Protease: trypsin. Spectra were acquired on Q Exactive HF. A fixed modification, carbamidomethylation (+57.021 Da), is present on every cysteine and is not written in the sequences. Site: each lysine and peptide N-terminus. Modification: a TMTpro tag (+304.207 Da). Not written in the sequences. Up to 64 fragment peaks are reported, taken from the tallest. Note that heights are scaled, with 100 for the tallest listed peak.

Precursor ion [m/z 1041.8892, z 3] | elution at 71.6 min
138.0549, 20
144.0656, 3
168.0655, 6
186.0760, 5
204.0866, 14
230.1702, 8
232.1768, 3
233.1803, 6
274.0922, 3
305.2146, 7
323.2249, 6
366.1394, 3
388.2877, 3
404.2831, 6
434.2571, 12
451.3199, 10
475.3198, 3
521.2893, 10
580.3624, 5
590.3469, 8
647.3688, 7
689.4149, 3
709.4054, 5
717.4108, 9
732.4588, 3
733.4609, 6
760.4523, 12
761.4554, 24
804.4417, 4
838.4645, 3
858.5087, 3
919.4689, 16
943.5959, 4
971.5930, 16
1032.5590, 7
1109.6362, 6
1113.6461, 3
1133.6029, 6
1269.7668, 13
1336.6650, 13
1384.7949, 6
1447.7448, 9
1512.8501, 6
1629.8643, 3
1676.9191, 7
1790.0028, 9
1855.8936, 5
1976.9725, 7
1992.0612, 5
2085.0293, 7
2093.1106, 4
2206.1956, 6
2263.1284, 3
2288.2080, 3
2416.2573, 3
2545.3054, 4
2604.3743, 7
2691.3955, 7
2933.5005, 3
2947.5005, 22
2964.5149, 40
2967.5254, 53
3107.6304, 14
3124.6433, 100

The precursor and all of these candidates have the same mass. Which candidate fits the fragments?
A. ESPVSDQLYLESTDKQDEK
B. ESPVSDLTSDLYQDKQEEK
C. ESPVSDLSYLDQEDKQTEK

ESPVSDLTSDLYQDKQEEK, candidate B. Looking at matched b and y ions, we get 7 for A, 14 for B and 8 for C.

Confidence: 0.99
Annotated peaks:
m/z 451.3199: y1
m/z 580.3624: y2
m/z 709.4054: y3
m/z 1269.7668: y5
m/z 1384.7949: y6
m/z 1512.8501: y7
m/z 838.4645: y8++
m/z 434.2571: b1
m/z 521.2893: b2
m/z 717.4108: b4
m/z 804.4417: b5
m/z 919.4689: b6
m/z 1032.5590: b7
m/z 1133.6029: b8
m/z 590.3469: a3
m/z 689.4149: a4
m/z 305.2146: cleaved tag